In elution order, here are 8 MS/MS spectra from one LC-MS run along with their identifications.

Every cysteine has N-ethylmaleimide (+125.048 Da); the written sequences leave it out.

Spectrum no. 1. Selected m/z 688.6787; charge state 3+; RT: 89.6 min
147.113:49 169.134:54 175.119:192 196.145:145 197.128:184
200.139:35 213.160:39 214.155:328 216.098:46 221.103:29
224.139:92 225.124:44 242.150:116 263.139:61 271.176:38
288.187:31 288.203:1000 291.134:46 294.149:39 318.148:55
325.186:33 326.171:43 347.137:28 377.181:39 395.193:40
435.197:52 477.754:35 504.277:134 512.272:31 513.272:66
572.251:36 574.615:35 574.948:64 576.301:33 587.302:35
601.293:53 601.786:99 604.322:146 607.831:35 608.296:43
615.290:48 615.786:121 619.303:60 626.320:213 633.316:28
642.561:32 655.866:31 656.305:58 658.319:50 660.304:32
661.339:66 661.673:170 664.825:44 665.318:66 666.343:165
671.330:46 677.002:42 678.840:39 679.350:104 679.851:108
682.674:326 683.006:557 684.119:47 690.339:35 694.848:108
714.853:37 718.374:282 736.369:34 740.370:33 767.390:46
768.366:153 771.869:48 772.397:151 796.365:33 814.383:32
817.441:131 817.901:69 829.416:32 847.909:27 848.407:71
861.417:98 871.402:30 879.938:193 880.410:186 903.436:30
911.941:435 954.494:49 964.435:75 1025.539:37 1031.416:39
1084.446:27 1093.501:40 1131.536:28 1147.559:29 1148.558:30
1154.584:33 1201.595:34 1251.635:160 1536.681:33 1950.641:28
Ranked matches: {"QITSVM[Oxidation]HPEAHVVDTDIR": 0.99}
Labelled peaks:
y1: 175.119
a2: 214.155
b2-H2O: 224.139
b2-NH3: 225.124
b2: 242.150
y2-NH3: 271.176
y2: 288.203
b3-H2O: 325.186
b3-NH3: 326.171
internal HPEA: 435.197
y8^2: 477.754
y4: 504.277
b5-NH3: 512.272
y9^2: 513.272
y15^3: 574.615
y15^3 iso1: 574.948
y5-H2O: 601.293
y16^3: 608.296
b11-H2O^2: 615.290
b11-NH3^2: 615.786
y5: 619.303
y11^2: 626.320
b6-H2O: 658.319
b12-H2O^2: 664.825
b12-NH3^2: 665.318
precursor-H2O^3: 682.674
precursor-NH3^3: 683.006
y12^2: 694.848
b13-NH3^2: 714.853
y6: 718.374
y13-CH4SO^2: 736.369
y13^2: 768.366
b14-H2O^2: 771.869
b7-NH3: 796.365
y7: 817.441
y14^2: 817.901
y15-CH4SO^2: 829.416
y15^2: 861.417
y16-CH4SO^2: 879.938
b16-NH3^2: 880.410
y16-NH3^2: 903.436
y16^2: 911.941
y8: 954.494
y9: 1025.539
b10-NH3: 1093.501
y10: 1154.584
y11: 1251.635

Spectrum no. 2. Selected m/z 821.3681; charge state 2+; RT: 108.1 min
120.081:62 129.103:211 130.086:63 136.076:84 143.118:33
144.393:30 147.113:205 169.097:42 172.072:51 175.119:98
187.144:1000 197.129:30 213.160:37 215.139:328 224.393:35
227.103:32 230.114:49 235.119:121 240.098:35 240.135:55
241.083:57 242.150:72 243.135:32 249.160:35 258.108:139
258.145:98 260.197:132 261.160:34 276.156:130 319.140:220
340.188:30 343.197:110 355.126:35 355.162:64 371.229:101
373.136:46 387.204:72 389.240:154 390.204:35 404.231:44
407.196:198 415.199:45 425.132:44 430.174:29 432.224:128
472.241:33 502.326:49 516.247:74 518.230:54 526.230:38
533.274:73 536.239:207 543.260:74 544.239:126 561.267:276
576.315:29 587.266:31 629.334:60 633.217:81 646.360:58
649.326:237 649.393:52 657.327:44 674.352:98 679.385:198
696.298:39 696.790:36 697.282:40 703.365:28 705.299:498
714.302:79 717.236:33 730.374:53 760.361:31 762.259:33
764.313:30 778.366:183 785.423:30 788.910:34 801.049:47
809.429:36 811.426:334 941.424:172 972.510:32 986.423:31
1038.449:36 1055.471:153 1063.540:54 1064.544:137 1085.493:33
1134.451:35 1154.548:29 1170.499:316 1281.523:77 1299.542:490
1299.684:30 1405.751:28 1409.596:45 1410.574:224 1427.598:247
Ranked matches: {"TLQEDNYELEMEK": 0.99}
Labelled peaks:
y1-H2O: 129.103
y1-NH3: 130.086
imm. Y: 136.076
y1: 147.113
a2: 187.144
b2-H2O: 197.129
b2: 215.139
internal QE-CO: 230.114
internal QE-H2O: 240.098
internal LQ: 242.150
internal EL: 243.135
internal QE: 258.108
y2-H2O: 258.145
y2: 276.156
b3: 343.197
internal QED-H2O: 355.126
internal QED: 373.136
y3: 407.196
b4: 472.241
y4-H2O: 518.230
y4: 536.239
b5: 587.266
y5: 649.326
y11-H2O^2: 705.299
y11^2: 714.302
y6-H2O: 760.361
y6: 778.366
y7: 941.424
y8-NH3: 1038.449
y8: 1055.471
y9: 1170.499
y10-H2O: 1281.523
y10: 1299.542
y11-H2O: 1409.596
y11-NH3: 1410.574
y11: 1427.598

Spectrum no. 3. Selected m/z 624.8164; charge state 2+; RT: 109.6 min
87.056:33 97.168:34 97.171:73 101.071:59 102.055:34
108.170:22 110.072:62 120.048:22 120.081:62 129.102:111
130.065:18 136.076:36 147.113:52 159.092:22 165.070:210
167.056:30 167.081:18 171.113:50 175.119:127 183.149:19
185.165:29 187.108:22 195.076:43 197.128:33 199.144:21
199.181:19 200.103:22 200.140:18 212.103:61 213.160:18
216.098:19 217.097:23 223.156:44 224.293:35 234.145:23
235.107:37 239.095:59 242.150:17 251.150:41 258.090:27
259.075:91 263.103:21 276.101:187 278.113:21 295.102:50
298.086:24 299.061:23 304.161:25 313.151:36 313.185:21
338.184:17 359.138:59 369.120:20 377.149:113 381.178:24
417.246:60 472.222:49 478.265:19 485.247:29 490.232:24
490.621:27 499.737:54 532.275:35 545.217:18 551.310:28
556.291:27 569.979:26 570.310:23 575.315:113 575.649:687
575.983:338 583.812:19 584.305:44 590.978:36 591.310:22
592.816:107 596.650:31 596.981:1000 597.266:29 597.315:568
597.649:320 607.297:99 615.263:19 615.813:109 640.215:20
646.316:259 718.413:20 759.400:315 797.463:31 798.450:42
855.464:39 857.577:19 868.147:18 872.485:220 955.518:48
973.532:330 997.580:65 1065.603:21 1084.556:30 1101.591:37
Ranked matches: {"M[Oxidation]QTLINDIER": 0.99}
Labelled peaks:
imm. N: 87.056
imm. Q: 101.071
imm. E: 102.055
a1: 120.048
y1: 175.119
b2-CH4SO: 212.103
b2-H2O: 258.090
b2-NH3: 259.075
b2: 276.101
y2: 304.161
b3-CH4SO: 313.151
b3-H2O: 359.138
b3: 377.149
y3: 417.246
b4-H2O: 472.222
y8-H2O^2: 478.265
b4: 490.232
y4: 532.275
precursor-CH4SO^2: 592.816
precursor-H2O^2: 615.813
y5: 646.316
y6: 759.400
y7-NH3: 855.464
y7: 872.485
y8-H2O: 955.518
y8: 973.532
y9-NH3: 1084.556
y9: 1101.591
Likely also present: LGAAQLQQPIGPPSVDRK, 3+, precursor 625.69. Ions: y1 147.113, b2 171.113, b3 242.150, b4 313.185, y7 798.450, y10 1065.603

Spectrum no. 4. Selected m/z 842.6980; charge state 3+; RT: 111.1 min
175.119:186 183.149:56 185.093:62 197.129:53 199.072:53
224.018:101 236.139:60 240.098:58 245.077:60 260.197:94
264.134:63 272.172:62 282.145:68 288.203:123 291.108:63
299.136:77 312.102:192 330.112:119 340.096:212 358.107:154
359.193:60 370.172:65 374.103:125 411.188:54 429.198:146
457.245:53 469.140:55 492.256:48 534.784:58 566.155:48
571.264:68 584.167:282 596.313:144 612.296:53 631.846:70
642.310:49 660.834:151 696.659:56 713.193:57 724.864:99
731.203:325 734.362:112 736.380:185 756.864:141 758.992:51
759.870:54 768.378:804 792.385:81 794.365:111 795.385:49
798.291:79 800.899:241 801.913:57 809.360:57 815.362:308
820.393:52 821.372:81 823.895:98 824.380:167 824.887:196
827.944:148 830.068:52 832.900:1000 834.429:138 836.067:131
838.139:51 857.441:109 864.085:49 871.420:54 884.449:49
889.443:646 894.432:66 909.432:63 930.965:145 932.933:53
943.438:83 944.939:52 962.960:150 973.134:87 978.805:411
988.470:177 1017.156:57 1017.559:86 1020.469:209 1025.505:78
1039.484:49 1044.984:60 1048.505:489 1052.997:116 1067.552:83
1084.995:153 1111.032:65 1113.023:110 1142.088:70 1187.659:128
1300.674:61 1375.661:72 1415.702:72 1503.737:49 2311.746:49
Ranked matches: {"ECEDM[Oxidation]IESQEAM[Oxidation]NREINSLK": 0.99}
Labelled peaks:
y2: 260.197
a2: 330.112
b2-H2O: 340.096
b2: 358.107
b3-H2O: 469.140
b4-H2O: 584.167
y10^2: 596.313
y11^2: 660.834
y12^2: 724.864
b5-H2O: 731.203
y13-CH4SO^2: 736.380
y13-NH3^2: 759.870
y13^2: 768.378
y14-CH4SO^2: 800.899
precursor-CH4SO^3: 821.372
y14-H2O^2: 823.895
y14-NH3^2: 824.380
y14-NH3^2 iso1: 824.887
y14^2: 832.900
y15-CH4SO^2: 857.441
y15^2: 889.443
y16-CH4SO^2: 930.965
y16^2: 962.960
y17-CH4SO^2: 988.470
y17^2: 1020.469
y18-CH4SO^2: 1052.997
y18^2: 1084.995

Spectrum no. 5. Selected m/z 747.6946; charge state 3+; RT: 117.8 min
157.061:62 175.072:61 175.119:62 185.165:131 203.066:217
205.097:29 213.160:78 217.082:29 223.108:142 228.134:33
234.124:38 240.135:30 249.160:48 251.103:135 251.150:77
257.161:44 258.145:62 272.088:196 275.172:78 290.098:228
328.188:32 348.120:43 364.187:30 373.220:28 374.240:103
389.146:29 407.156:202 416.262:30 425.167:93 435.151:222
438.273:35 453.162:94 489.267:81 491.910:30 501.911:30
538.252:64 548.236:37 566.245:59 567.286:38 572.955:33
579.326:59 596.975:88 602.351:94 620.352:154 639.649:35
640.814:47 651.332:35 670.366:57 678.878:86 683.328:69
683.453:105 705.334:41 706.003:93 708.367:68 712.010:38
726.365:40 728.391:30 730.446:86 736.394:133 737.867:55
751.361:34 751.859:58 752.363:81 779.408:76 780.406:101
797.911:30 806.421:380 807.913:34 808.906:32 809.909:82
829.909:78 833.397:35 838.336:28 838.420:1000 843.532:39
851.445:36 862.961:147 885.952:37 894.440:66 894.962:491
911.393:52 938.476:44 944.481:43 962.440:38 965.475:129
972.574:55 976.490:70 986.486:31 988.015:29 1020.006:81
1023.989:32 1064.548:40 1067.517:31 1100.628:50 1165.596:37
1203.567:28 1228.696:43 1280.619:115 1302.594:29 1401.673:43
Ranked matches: {"SDSYLGM[Oxidation]DQQQELKLDVQK": 0.99}
Labelled peaks:
a2: 175.072
b2: 203.066
internal SY-CO: 223.108
internal VQ: 228.134
internal SY: 251.103
y2-H2O: 257.161
y2-NH3: 258.145
b3-H2O: 272.088
y2: 275.172
b3: 290.098
internal LDV: 328.188
internal SYL: 364.187
y3: 374.240
a4: 425.167
b4-H2O: 435.151
b4: 453.162
y4: 489.267
a5: 538.252
b5-H2O: 548.236
b5: 566.245
y5: 602.351
y16^3: 651.332
y11-NH3^2: 670.366
y11^2: 678.878
precursor-CH4SO^3: 726.365
y6: 730.446
y12^2: 736.394
y14-CH4SO^2: 806.421
y13^2: 809.909
y14-NH3^2: 829.909
y14^2: 838.420
y7: 843.532
y15-CH4SO^2: 862.961
y15-H2O^2: 885.952
y15^2: 894.962
y8: 972.574
y16^2: 976.490
y17-CH4SO^2: 988.015
y17^2: 1020.006
y9: 1100.628
y10: 1228.696

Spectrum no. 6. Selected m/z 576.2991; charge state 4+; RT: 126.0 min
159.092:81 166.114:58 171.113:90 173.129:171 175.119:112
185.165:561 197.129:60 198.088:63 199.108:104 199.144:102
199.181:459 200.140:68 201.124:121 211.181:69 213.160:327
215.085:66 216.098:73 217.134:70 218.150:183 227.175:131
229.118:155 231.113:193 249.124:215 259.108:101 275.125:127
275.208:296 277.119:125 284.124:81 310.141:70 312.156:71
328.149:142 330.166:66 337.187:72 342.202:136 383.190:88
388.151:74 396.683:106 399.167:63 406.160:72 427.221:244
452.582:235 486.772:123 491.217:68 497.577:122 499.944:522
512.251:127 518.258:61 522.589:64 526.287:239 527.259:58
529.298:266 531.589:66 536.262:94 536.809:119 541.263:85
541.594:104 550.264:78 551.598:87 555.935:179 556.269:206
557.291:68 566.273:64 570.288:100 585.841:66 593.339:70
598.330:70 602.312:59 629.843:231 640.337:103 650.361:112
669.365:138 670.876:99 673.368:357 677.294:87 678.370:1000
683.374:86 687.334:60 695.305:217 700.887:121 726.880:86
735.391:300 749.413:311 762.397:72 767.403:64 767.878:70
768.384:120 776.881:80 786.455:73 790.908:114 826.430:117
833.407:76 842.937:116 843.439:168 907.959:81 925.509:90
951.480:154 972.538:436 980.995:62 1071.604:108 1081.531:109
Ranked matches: {"IVEFESQNPGEASKLPWDKK": 0.99}
Labelled peaks:
imm. W: 159.092
a2: 185.165
b2: 213.160
y2: 275.208
internal PGE: 284.124
y5^2: 337.187
b3: 342.202
internal EFE-H2O: 388.151
internal PWD: 399.167
internal EFE: 406.160
y12^3: 452.582
internal LPWD: 512.251
internal PWDK: 527.259
y9^2: 536.809
internal PGEASK: 570.288
y11^2: 629.843
y12-H2O^2: 669.365
y5: 673.368
y12^2: 678.370
b6-H2O: 687.334
y13-NH3^2: 726.880
y13^2: 735.391
y6: 786.455
y14-NH3^2: 790.908
b7: 833.407
y15^2: 842.937
y15^2 iso1: 843.439
y17^2: 980.995

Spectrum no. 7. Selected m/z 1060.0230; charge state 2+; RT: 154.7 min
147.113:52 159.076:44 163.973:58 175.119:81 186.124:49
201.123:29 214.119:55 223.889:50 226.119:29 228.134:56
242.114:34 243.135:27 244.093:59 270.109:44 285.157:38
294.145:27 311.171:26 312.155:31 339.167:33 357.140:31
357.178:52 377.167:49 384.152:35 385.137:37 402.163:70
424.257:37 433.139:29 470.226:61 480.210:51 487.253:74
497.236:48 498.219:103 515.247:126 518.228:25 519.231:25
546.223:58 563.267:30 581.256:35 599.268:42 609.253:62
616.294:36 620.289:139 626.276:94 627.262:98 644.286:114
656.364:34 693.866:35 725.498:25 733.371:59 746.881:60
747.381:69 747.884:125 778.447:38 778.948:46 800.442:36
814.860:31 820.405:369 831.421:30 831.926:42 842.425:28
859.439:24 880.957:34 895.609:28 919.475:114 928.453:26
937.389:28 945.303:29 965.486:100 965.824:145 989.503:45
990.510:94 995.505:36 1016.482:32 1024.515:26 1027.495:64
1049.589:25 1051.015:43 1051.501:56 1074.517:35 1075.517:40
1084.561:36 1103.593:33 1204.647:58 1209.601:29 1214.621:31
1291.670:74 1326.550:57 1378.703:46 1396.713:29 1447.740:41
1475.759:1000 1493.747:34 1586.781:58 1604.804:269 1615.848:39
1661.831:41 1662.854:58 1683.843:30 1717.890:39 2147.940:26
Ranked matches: {"GTENIEPSSTLAVSLGSVDDK": 0.99}
Labelled peaks:
y1: 147.113
b2: 159.076
internal SL: 201.123
internal NI: 228.134
internal IE: 243.135
internal EN: 244.093
b3-H2O: 270.109
internal ENI-H2O: 339.167
internal ENI: 357.178
y3: 377.167
b4-H2O: 384.152
b4-NH3: 385.137
b4: 402.163
a5: 487.253
b5-H2O: 497.236
b5-NH3: 498.219
b5: 515.247
y5: 563.267
a6: 616.294
y6: 620.289
b6-H2O: 626.276
b6-NH3: 627.262
b6: 644.286
y7: 733.371
y8: 820.405
y17^2: 859.439
y9: 919.475
y10: 990.510
precursor-H2O^2: 1051.015
precursor-NH3^2: 1051.501
y11: 1103.593
y12: 1204.647
y13: 1291.670
y14: 1378.703
y15: 1475.759
y16-H2O: 1586.781
y16: 1604.804
y17: 1717.890

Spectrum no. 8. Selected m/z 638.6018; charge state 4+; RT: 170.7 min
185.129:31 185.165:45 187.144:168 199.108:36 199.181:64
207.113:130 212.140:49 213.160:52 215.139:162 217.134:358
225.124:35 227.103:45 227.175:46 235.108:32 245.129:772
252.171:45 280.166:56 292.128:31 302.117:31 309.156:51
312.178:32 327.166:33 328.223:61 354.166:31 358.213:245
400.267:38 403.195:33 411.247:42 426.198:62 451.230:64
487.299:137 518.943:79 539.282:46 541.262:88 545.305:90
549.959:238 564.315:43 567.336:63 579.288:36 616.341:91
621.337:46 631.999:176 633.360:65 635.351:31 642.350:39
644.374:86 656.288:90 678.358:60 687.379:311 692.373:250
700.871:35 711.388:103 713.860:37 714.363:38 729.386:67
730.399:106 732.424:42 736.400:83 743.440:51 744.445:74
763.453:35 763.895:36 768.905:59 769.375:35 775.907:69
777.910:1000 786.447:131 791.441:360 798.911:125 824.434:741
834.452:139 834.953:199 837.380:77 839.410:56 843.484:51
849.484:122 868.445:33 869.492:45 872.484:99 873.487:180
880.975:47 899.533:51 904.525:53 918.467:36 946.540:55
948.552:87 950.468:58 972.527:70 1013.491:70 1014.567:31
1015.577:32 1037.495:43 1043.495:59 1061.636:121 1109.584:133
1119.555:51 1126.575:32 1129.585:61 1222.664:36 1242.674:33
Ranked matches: {"LHEAIAGVLPEAQIHEIYGVVHR": 0.99}
Labelled peaks:
y2: 312.178
y3: 411.247
internal PEAQ: 426.198
b4: 451.230
internal PEAQI: 539.282
y14^3: 549.959
b5: 564.315
y5: 567.336
b6: 635.351
b7: 692.373
y12^2: 711.388
y6: 730.399
y13^2: 775.907
b8: 791.441
y14^2: 824.434
y7: 843.484
y15^2: 880.975
b9: 904.525
y8: 972.527
y9: 1109.584
y10: 1222.664
Likely also present: SFGFAM[Oxidation]GLEFR, 2+, precursor 639.30. Ions: b2 235.108, b3 292.128, y5 621.337, y7 839.410, y9 1043.495

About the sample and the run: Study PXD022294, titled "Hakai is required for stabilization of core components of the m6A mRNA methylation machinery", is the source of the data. Sample: Drosophila melanogaster. Recorded for this sample: strain: S2R+; material: cells; genotype: control knockdown (lacZ dsRNA). Digestion was done with trypsin. For these measurements the instrument was Q Exactive Plus and fragmentation was done by HCD.